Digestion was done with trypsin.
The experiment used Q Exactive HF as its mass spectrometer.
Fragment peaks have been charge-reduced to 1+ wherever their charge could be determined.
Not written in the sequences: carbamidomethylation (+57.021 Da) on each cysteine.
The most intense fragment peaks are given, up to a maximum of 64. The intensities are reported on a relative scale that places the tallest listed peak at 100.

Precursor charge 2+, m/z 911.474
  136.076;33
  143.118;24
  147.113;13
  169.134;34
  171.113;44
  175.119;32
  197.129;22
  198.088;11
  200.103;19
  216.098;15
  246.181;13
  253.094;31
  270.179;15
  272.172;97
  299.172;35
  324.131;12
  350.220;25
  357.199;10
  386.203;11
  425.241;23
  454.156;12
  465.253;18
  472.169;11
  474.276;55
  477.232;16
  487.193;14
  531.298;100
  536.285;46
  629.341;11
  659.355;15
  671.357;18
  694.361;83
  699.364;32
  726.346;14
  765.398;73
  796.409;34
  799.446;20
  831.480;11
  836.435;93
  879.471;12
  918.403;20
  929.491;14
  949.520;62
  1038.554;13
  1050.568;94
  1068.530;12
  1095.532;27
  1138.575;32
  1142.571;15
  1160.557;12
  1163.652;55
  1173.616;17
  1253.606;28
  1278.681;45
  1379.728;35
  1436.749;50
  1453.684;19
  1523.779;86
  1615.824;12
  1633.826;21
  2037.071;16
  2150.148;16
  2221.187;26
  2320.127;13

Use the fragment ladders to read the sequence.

The precursor at m/z 911.474 with charge 2+ has a neutral mass of 1820.933 Da.

The y series goes from the C-terminus, and its starting value is water plus a proton (19.018):
y1 147.113: +128.095 = K
y2 246.181: +99.068 = V
y4 474.276: +228.095 = a gap that fits D + L/I, or E + V, or M + P, or N + N (order open)
y5 531.298: +57.022 = G
y6 694.361: +163.063 = Y
y7 765.398: +71.037 = A
y8 836.435: +71.037 = A
y9 949.520: +113.085 = L/I
y10 1050.568: +101.048 = T
y11 1163.652: +113.084 = L/I
y12 1278.681: +115.029 = D
y13 1379.728: +101.047 = T
y14 1436.749: +57.021 = G
y15 1523.779: +87.030 = S
Last y ion to MH+: 298.16 = a gap (residues unknown)

b ladder (N-terminus first), start = proton (1.007):
b2 171.113: +170.106 = a gap that fits A + V, or G + L/I (order open)
b3 299.172: +128.059 = Q
b4 386.203: +87.031 = S

These steps get as far as [170.106 Da]QSGTDLTLAAYG[228.095 Da]VK, leaving the gaps open. Mass does not tell L from I, so L stands for either.

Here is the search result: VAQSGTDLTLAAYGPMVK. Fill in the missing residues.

VA accounts for the 170.106 gap (calc. 170.106).
PM accounts for the 228.095 gap (calc. 228.093).
The peptide's calculated mass is 1820.934 Da.

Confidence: 99%
Matched peaks:
y5	531.298
y10	1050.568
y8	836.435
y15	1523.779
y6	694.361
y7	765.398
y9	949.520
y4	474.276
y11	1163.652
y14	1436.749
y12	1278.681
b2	171.113
y13	1379.728
b3	299.172
imm Y	136.076
a2	143.118
y16-H2O	1633.826
int AQ	200.103
int QS	216.098
y2	246.181
y1	147.113
b4	386.203
int QS-H2O	198.088